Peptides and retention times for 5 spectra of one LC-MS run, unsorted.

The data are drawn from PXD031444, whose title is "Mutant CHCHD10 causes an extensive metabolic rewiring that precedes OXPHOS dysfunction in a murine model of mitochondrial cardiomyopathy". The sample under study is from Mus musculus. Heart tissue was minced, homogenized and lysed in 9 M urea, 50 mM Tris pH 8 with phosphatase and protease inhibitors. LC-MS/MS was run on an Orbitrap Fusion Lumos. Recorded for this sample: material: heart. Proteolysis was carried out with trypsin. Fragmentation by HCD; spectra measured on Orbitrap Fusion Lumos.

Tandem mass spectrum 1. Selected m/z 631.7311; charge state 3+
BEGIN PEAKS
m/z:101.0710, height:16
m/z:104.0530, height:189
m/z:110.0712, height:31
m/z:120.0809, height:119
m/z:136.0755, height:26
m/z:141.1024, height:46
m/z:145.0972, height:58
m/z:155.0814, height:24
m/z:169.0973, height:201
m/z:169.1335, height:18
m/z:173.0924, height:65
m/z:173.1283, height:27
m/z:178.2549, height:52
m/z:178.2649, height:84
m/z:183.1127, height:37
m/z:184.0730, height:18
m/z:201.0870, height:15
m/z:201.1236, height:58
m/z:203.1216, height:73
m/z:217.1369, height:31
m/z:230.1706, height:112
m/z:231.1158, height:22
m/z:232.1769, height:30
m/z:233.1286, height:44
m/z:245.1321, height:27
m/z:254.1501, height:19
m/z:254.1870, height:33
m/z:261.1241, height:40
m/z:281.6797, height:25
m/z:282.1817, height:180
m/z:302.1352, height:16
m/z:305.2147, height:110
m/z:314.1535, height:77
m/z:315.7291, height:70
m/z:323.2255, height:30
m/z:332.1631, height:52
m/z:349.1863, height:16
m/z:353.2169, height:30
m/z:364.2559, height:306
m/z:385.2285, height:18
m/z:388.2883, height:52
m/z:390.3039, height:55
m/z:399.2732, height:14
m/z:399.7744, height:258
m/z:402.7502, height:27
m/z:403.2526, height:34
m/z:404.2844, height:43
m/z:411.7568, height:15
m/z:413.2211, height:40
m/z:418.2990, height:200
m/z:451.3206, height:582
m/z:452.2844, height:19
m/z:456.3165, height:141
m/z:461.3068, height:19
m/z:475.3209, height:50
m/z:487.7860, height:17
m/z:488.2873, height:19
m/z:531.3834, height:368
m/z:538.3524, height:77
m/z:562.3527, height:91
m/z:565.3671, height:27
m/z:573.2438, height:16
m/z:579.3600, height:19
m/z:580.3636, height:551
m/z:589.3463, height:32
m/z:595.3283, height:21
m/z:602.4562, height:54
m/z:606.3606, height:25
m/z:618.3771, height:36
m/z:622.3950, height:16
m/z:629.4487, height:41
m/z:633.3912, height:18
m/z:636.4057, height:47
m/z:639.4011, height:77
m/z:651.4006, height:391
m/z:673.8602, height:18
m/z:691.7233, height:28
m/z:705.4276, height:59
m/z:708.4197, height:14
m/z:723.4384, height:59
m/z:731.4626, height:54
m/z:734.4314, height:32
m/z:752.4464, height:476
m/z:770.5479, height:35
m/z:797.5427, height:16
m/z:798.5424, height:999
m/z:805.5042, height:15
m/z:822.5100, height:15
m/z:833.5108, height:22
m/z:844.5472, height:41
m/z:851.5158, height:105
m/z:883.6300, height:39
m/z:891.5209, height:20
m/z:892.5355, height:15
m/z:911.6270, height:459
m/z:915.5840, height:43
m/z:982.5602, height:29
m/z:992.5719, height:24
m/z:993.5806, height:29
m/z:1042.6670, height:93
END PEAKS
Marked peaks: b5 798.5424; y1 451.3206; y2 580.3636; y4 752.4464; b6 911.6270; y3 651.4006; b2 531.3834; internal-PA 169.0973; b1 418.2990; imm(M) 104.0530; internal-PAL 282.1817; whole tag 305.2147; y5 851.5158; b7 1042.6670; y2-H2O 562.3527; internal-MVT-H2O 314.1535; internal-MV-CO 203.1216; internal-TA 173.0924; internal-VT 201.1236; internal-TA-CO 145.0972; a1 390.3039; a3 602.4562; internal-MVT 332.1631; internal-PA-CO 141.1024; internal-PALM 413.2211; a6 883.6300; internal-VT-H2O 183.1127; a5 770.5479; y4-H2O 734.4314; internal-LM-CO 217.1369; y6 982.5602; internal-VT-CO 173.1283; internal-LM 245.1321; y2-H2O 2+ 281.6797; internal-TA-H2O 155.0814; y5-H2O 833.5108; internal-MV 231.1158; y3-H2O 633.3912; internal-TAE 302.1352; internal-AE 201.0870
Sequence: [TMTpro]-ILVPALMVTAEK[TMTpro]
Match confidence: near certain
Other contenders: none in contention
Eluted at 99.2 min

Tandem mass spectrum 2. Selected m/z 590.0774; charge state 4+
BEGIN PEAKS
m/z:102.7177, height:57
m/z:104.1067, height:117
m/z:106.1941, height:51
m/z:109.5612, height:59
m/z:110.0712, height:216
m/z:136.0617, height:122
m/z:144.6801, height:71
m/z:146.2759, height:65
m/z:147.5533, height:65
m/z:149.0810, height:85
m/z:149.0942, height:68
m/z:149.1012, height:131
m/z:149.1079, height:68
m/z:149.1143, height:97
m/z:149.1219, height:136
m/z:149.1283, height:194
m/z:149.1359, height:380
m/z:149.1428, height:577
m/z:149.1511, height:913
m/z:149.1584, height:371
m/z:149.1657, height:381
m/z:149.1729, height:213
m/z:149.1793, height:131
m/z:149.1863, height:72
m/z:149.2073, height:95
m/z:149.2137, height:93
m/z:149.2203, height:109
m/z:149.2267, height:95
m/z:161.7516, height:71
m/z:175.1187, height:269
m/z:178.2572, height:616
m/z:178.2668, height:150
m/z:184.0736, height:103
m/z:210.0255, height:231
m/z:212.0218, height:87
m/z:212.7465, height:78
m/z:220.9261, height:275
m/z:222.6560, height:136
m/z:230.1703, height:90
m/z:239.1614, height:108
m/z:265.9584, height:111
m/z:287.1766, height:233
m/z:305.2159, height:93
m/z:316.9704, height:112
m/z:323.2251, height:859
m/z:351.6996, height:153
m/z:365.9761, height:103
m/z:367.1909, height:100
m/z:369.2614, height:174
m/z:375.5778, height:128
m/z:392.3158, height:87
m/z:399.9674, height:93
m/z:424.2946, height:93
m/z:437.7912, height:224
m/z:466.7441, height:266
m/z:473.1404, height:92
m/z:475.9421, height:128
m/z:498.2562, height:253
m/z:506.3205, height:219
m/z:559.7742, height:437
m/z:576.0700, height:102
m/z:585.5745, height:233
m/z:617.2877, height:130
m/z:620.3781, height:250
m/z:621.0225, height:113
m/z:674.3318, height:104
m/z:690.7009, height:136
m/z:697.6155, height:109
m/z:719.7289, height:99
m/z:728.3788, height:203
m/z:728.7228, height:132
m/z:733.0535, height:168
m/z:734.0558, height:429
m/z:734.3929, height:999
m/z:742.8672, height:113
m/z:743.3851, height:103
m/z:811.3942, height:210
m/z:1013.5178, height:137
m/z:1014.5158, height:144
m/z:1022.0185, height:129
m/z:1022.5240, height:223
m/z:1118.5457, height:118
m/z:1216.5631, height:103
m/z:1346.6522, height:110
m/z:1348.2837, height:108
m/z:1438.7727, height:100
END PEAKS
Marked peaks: y9 2+ 559.7742; y1 175.1187; y7 2+ 466.7441; b5 2+ 620.3781; prec-H2O 4+ 585.5745; y4 2+ 287.1766; b2 2+ 437.7912; b3 2+ 506.3205; imm(H) 110.0712; b1 2+ 369.2614; y5 2+ 351.6996; y3 2+ 222.6560; b12 3+ 690.7009; y10 2+ 617.2877; b7 3+ 475.9421; b4 3+ 375.5778; y9 1118.5457; y11 1346.6522; whole tag 305.2159
Sequence: [TMTpro]-K[TMTpro]HHLDGETEEERIR
Match confidence: near certain
Other contenders: none in contention
Eluted at 13.3 min

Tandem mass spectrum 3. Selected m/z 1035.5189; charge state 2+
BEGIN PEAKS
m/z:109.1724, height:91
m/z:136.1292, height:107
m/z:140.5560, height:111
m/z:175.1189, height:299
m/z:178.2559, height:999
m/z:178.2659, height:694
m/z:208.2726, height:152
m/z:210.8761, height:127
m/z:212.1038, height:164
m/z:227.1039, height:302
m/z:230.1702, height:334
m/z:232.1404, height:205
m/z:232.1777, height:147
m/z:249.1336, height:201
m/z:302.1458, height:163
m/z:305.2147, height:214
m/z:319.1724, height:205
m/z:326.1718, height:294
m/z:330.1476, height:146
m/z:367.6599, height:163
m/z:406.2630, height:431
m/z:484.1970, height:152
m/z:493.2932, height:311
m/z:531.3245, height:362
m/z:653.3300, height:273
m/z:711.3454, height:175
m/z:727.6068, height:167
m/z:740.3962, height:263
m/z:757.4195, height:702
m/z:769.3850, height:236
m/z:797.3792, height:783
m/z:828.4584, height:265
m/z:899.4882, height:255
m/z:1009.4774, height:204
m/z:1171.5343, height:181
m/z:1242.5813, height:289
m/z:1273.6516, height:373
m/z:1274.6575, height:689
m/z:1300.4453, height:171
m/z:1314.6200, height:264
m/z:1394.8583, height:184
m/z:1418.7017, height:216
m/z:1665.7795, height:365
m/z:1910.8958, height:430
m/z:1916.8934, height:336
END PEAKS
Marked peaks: b5 797.3792; y7 757.4195; b1 406.2630; y12 1273.6516; y5 531.3245; b2 493.2932; internal-PE 227.1039; y1 175.1189; internal-PEV 326.1718; b9 1242.5813; b3 653.3300; y8 828.4584; y7-NH3 740.3962; y9 899.4882; a5 769.3850; whole tag 305.2147; y2 232.1404; y3 319.1724; b8 1171.5343; internal-PN 212.1038; y3-NH3 302.1458
Sequence: [TMTpro]-TSC[Carbamidomethyl]GSPNYAAPEVISGR
Match confidence: near certain
Other contenders: none in contention
Eluted at 41.1 min

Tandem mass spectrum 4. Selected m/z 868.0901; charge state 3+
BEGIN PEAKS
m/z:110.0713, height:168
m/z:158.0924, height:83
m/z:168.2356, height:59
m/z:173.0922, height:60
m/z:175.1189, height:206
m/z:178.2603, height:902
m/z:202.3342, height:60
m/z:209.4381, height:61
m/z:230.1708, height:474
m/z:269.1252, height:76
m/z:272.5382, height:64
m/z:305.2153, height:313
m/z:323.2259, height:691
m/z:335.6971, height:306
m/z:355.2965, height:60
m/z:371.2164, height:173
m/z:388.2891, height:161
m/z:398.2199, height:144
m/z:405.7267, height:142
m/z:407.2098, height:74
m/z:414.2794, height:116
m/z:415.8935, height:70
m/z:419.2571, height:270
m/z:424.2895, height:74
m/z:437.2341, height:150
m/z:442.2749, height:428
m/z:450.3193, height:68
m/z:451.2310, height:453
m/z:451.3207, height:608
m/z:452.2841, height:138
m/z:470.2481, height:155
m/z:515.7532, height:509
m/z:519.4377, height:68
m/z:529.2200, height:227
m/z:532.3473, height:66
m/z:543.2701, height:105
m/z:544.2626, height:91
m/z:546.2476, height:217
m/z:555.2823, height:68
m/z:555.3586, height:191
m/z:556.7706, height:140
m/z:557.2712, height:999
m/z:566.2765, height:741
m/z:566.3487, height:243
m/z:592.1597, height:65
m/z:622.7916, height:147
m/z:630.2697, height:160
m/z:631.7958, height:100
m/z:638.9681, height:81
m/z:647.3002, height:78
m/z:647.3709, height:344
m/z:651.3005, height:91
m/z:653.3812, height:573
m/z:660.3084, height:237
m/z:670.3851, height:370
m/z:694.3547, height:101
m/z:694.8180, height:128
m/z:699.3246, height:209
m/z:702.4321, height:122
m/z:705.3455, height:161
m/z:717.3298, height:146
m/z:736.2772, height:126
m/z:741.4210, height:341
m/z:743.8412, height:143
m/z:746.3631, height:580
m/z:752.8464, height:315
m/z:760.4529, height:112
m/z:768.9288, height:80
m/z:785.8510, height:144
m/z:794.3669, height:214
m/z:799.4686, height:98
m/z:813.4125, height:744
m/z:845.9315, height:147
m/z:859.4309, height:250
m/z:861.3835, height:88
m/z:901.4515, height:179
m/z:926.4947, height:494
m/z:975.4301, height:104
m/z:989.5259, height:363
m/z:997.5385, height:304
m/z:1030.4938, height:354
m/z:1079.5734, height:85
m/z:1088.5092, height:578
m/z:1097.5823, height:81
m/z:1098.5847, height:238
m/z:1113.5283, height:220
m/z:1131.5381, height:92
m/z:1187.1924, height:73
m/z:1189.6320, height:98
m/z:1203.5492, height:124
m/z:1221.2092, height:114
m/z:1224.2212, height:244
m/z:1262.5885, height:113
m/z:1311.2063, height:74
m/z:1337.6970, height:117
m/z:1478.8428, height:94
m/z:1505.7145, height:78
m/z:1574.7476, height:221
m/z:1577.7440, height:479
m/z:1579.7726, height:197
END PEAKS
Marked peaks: b7-H2O 2+ 557.2712; y4 813.4125; b7 2+ 566.2765; y1 451.3207; y3 653.3812; b6 2+ 515.7532; y5 926.4947; b5 2+ 451.2310; b1 442.2749; b3 670.3851; b6 1030.4938; b4 741.4210; b11 2+ 752.8464; whole tag 305.2153; b3 2+ 335.6971; y6 997.5385; y2 566.3487; y7 1098.5847; b9 2+ 660.3084; b7-H2O 1113.5283; b12-H2O 2+ 794.3669; b2 555.3586; b5 901.4515; b4 2+ 371.2164; imm(H) 110.0713; b8-H2O 2+ 622.7916; b10 2+ 717.3298; b11-H2O 2+ 743.8412; a1 414.2794; b8 1262.5885; b8 2+ 631.7958; b7 1131.5381; b9-H2O 2+ 651.3005; y4 2+ 407.2098; internal-AT 173.0922
Sequence: [TMTpro]-HLDAC[Carbamidomethyl]ETMGNATAIC[Carbamidomethyl]SDK[TMTpro]
Match confidence: near certain
Other contenders: none in contention
Eluted at 45.7 min

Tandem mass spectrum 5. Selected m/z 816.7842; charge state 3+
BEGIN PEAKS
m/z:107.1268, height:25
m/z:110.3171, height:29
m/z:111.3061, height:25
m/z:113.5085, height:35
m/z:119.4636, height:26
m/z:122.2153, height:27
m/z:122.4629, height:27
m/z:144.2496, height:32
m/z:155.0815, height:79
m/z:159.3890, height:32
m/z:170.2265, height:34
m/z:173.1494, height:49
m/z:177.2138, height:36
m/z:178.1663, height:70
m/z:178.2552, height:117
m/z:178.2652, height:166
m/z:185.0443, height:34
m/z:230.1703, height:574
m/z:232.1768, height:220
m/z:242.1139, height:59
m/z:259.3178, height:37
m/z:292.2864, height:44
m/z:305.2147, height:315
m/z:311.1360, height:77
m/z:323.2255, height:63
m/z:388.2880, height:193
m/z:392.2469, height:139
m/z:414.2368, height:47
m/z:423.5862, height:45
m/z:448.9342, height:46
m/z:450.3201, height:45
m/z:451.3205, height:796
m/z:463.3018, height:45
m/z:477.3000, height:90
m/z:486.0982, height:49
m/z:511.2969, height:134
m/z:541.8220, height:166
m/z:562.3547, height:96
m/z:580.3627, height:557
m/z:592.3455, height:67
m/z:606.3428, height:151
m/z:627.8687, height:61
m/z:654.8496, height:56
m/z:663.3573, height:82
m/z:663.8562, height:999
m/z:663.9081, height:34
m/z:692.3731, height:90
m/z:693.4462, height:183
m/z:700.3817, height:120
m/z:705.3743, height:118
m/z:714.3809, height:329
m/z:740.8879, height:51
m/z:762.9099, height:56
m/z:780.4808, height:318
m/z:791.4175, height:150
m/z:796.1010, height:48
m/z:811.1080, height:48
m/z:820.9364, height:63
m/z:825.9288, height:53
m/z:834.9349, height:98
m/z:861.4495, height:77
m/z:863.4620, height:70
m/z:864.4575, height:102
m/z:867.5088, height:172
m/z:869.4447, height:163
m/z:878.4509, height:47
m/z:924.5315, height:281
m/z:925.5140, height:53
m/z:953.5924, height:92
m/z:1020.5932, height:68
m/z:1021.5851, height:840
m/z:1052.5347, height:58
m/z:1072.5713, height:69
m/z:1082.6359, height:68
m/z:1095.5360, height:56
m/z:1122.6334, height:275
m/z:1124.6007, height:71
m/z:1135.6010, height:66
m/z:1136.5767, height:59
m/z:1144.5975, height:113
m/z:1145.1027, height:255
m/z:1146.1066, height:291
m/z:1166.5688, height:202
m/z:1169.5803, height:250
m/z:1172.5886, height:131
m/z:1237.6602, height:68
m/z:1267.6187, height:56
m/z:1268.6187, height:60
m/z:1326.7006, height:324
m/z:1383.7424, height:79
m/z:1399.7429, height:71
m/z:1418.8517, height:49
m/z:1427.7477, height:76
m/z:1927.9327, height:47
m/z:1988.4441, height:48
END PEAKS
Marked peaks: b6 2+ 663.8562; y7 1021.5851; y1 451.3205; y2 580.3627; b7 2+ 714.3809; b6 1326.7006; y4 780.4808; whole tag 305.2147; y6 924.5315; y8 1122.6334; y3 693.4462; y5 867.5088; b4 2+ 541.8220; b11-H2O 2+ 869.4447; b5 2+ 606.3428; b9 2+ 791.4175; b1 392.2469; y7 2+ 511.2969; b7-H2O 2+ 705.3743; b10 2+ 834.9349; y2-H2O 562.3547; b3 953.5924; b3 2+ 477.3000; internal-PG 155.0815; b7 1427.7477; b4 1082.6359; y9 1237.6602; internal-PGS 242.1139; b8 2+ 762.9099; b6-H2O 2+ 654.8496; b10-H2O 2+ 825.9288; prec-NH3 3+ 811.1080; b11 2+ 878.4509
Sequence: [TMTpro]-SK[TMTpro]EEEDTPGSSLEK[TMTpro]
Match confidence: near certain
Other contenders: none in contention
Eluted at 33.1 min